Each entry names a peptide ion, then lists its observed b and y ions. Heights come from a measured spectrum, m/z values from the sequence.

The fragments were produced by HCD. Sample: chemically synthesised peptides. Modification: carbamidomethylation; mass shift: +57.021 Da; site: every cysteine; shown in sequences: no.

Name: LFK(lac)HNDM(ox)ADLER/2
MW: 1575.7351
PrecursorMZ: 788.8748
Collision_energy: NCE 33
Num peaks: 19
175.119 100 y(1)
261.160 10 b(2)
417.246 51 y(3)
461.276 41 b(3)
532.273 9 y(4)
558.741 47 y(9)^2
580.756 7 b(9)^2
598.335 11 b(4)
603.310 10 y(5)
658.799 43 y(10)^2
712.378 10 b(5)
732.333 16 y(11)^2
750.345 10 y(6)
827.405 11 b(6)
865.372 12 y(7)
979.415 52 y(8)
1116.474 37 y(9)
1160.504 10 b(9)
1316.590 8 y(10)

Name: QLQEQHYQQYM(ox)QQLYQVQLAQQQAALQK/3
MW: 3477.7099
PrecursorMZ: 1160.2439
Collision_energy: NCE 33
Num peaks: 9
147.113 57 y(1)
242.150 71 b(2)
275.171 55 y(2)
530.330 43 y(5)
658.388 45 y(6)
747.328 55 b(11)^2
985.543 100 y(9)
1098.627 46 y(10)
1226.685 60 y(11)

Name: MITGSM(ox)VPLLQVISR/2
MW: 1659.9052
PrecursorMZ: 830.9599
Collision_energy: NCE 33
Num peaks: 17
175.119 30 y(1)
245.132 8 b(2)
262.151 5 y(2)
346.180 12 b(3)
375.235 3 y(3)
463.295 4 y(8)^2
474.303 5 y(4)
602.362 9 y(5)
715.446 5 y(6)
736.337 2 b(7)
828.530 2 y(7)
925.583 100 y(8)
1024.651 14 y(9)
1171.687 4 y(10)
1258.719 4 y(11)
1315.740 7 y(12)
1416.788 9 y(13)

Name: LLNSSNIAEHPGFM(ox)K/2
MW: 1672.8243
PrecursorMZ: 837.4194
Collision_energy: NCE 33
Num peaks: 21
147.113 43 y(1)
227.175 41 b(2)
294.148 10 y(2)
341.218 19 b(3)
428.250 7 b(4)
498.238 7 y(4)
595.291 100 y(5)
629.325 5 b(6)
667.314 5 y(12)^2
724.335 10 y(13)^2
732.350 24 y(6)
742.409 6 b(7)
780.877 8 y(14)^2
861.392 14 y(7)
932.429 66 y(8)
1045.514 21 y(9)
1079.548 10 b(10)
1159.556 25 y(10)
1246.589 21 y(11)
1333.620 16 y(12)
1447.663 24 y(13)

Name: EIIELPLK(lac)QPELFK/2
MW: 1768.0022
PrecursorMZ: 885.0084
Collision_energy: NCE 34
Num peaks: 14
147.113 15 y(1)
243.134 93 b(2)
294.181 9 y(2)
356.218 31 b(3)
407.265 8 y(3)
485.261 34 b(4)
586.340 18 y(9)^2
633.361 66 y(5)
761.419 6 y(6)
961.535 16 y(7)
1074.619 12 y(8)
1171.672 100 y(9)
1284.756 16 y(10)
1413.799 9 y(11)

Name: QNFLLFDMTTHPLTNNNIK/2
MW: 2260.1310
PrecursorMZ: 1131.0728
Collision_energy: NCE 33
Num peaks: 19
147.113 9 y(1)
243.109 53 b(2)
260.197 5 y(2)
374.240 9 y(3)
390.177 76 b(3)
488.283 9 y(4)
503.261 16 b(4)
602.326 7 y(5)
616.345 8 b(5)
703.373 14 y(6)
913.510 100 y(8)
1050.569 15 y(9)
1151.617 10 y(10)
1252.664 22 y(11)
1383.705 16 y(12)
1498.732 18 y(13)
1645.800 24 y(14)
1758.884 8 y(15)
1871.968 6 y(16)

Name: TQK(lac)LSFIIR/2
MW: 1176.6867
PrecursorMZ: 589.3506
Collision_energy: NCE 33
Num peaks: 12
175.119 21 y(1)
230.114 26 b(2)
288.203 7 y(2)
401.287 8 y(3)
430.230 21 b(3)
474.797 2 y(7)^2
543.314 2 b(4)
548.355 12 y(4)
635.388 61 y(5)
748.472 70 y(6)
948.588 100 y(7)
1076.646 2 y(8)

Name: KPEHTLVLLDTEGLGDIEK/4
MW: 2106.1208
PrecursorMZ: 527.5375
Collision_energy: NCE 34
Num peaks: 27
147.113 23 y(1)
226.155 4 b(2)
276.155 20 y(2)
297.156 5 b(5)^2
337.690 4 y(6)^2
353.698 14 b(6)^2
355.198 3 b(3)
389.239 24 y(3)
403.232 32 b(7)^2
459.774 50 b(8)^2
492.257 7 b(4)
504.266 9 y(4)
516.316 20 b(9)^2
561.288 100 y(5)
573.830 20 b(10)^2
593.304 5 b(5)
624.353 10 b(11)^2
654.346 2 b(18)^3
660.349 4 y(18)^3
674.372 15 y(6)
706.388 17 b(6)
731.393 75 y(7)
805.457 45 b(7)
860.436 11 y(8)
918.541 37 b(8)
1031.625 11 b(9)
1146.652 9 b(10)